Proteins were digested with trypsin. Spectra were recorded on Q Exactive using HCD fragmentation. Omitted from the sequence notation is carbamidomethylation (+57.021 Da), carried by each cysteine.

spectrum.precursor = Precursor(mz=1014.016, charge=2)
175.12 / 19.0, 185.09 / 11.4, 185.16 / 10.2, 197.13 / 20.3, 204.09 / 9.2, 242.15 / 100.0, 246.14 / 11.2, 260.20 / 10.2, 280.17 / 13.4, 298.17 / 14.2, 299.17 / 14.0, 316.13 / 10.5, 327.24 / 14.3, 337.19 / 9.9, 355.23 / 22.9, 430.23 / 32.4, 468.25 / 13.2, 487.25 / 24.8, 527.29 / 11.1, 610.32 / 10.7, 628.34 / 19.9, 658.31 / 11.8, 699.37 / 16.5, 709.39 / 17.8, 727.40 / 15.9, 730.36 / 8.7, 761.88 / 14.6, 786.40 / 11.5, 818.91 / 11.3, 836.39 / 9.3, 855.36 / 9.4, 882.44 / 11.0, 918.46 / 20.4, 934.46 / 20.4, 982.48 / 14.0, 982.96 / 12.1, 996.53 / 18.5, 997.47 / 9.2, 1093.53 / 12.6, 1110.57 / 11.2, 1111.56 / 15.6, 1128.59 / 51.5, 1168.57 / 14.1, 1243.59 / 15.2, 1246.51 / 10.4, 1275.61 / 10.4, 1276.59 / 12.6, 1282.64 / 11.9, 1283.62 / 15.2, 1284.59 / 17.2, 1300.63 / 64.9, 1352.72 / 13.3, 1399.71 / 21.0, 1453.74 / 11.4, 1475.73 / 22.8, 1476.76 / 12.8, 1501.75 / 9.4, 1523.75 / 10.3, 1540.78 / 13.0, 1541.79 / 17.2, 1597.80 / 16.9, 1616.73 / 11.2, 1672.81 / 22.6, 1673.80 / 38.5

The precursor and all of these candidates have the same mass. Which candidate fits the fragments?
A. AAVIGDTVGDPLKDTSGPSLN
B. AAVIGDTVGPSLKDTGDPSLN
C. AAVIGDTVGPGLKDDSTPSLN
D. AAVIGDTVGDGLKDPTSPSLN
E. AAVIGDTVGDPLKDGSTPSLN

Option A. Matched b and y ions: 17 for A, 11 for B, 11 for C, 12 for D and 14 for E.

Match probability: 0.99
Annotated peaks:
b3 242.15
y13 1300.63
y11 1128.59
y4 430.23
y5 487.25
b4 355.23
y17 1672.81
y14 1399.71
y19-NH3(2+) 934.46
y9 918.46
b7 628.34
b8-H2O 709.39
b16+i 1541.79
b17 1597.80
b8 727.40
y11-NH3 1111.56
y13-NH3 1283.62
b16-H2O(2+) 761.88
a4 327.24
b14 1352.72
b16 1540.78
y13-H2O 1282.64
y7-NH3 658.31
internal PS 185.09
b15 1453.74
y2 246.14
y11-H2O 1110.57
b6 527.29
b19-H2O(2+) 882.44
b7-H2O 610.32
b16-NH3 1523.75